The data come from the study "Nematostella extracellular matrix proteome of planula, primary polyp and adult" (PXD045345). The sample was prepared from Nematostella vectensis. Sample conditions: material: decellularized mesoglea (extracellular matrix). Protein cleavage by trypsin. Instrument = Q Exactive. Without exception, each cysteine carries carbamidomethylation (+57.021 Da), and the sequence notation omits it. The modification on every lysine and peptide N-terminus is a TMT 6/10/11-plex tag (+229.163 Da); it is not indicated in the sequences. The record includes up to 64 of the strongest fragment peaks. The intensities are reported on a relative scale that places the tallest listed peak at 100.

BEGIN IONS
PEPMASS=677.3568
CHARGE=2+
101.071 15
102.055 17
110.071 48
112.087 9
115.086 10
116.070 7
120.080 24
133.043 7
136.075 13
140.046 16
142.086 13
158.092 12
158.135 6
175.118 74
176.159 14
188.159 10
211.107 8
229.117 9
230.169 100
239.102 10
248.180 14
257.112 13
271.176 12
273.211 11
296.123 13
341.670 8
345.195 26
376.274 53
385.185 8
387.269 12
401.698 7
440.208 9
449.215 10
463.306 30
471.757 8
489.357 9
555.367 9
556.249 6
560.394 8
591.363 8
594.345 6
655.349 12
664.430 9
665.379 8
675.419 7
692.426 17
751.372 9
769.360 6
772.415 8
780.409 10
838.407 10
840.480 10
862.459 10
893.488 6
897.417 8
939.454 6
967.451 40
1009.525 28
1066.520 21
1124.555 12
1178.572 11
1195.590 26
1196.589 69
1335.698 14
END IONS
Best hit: DFTGTSEVLR
Chance of being right: 90%
Modifications: only the fixed ones
Molecular formula: C56[13C]4H97N14[15N]O20
Monoisotopic mass: 1352.7139 Da
Error: -11.0 ppm
Bonds covered: 7 of 9
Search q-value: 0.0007
Source protein: Tropomyosin (NEMVEDRAFT_v1g210012, A7SC63)
Taxon: Nematostella vectensis
Neutral mass: 1352.699 Da
Peptide ends: one end was not made by the enzyme
Order taken from the database: T3-T5
Peak annotations: y1 at 175.12 | y3 at 387.27 | y8 at 862.46 | y9 at 1009.53 | b1 at 345.20 | b5 at 751.37 | b6 at 838.41 | b7 at 967.45 | b8 at 1066.52 | y1-NH3 at 158.09 | y2-NH3 at 271.18 | a7 at 939.45 | Imm-E at 102.06 | Imm-R-NH3 at 112.09 | Imm-F at 120.08 | intact tag at 230.17